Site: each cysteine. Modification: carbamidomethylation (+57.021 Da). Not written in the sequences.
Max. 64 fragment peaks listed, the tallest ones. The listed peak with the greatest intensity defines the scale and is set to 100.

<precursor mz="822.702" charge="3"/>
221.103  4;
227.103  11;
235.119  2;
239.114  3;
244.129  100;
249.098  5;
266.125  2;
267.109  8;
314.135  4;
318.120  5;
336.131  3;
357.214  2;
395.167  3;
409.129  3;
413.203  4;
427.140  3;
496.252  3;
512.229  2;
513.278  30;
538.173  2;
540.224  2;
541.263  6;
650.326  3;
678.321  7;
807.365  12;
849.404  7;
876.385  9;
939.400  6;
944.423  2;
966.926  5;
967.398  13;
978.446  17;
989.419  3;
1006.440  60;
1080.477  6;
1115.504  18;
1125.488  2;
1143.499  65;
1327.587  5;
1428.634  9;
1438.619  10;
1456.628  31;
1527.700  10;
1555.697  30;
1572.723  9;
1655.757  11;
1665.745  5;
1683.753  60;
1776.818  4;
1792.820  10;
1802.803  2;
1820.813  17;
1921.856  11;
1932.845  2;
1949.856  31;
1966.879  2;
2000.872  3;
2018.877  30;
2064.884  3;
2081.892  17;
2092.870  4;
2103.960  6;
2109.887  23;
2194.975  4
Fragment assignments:
- y2, 244.129
- y3, 357.214
- b5, 513.278
- b9, 1006.440
- b10, 1143.499
- b12, 1327.587
- b13, 1456.628
- b14, 1555.697
- b15, 1683.753
- b16, 1820.813
- b17, 1949.856
- b18, 2109.887
- y2-NH3, 227.103
- b5-NH3, 496.252
- b9-NH3, 989.419
- b10-H2O, 1125.488
- b13-H2O, 1438.619
- b15-H2O, 1665.745
- b16-H2O, 1802.803
- b17-NH3, 1932.845
- b17-NH3++, 966.926
- b18-NH3, 2092.870
- a9, 978.446
- a10, 1115.504
- a13, 1428.634
- a14, 1527.700
- a15, 1655.757
- a16, 1792.820
- a17, 1921.856
- a18, 2081.892
- internal-HP, 235.119
- internal-EH-CO, 239.114
- internal-EH-H2O, 249.098
- internal-QH, 266.125
- internal-EH, 267.109
- internal-PSE, 314.135
- internal-QHE, 395.167
- internal-HEC-H2O, 409.129
- internal-PSEV, 413.203
- internal-HEC, 427.140
- internal-HECI, 540.224
- internal-PSEVQ, 541.263
- internal-PSEVQH, 678.321
Top candidate: RAIGDCGFEHPSEVQHECIPQ (0.99)
Modified residues: only the fixed ones
Monoisotopic mass: 2465.0852 Da
Explained intensity: 83%
Backbone bonds with an ion: 11 of 20
Protein match: Spliceosome RNA helicase DDX39B homolog (hel-1, Q18212)
Residues: 54-74
Protein's organism: Caenorhabditis elegans
Cleavage: one end was not made by the enzyme

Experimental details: The sample was prepared from Caenorhabditis elegans. The sample: strain: syp-4::ha(ie29); gfp::cosa-1(meIs8); genotype: HA-tagged SYP-4, GFP-tagged COSA-1; material: meiotic nuclei from germline; time: young adult (48 hours after L1); medium: peptone-enriched nematode growth medium with E. coli OP50; treatment: bait: anti-HA antibody (SYP-4::HA); extract: anti-HA immunoprecipitation, in-gel digestion. The digest was prepared with chymotrypsin.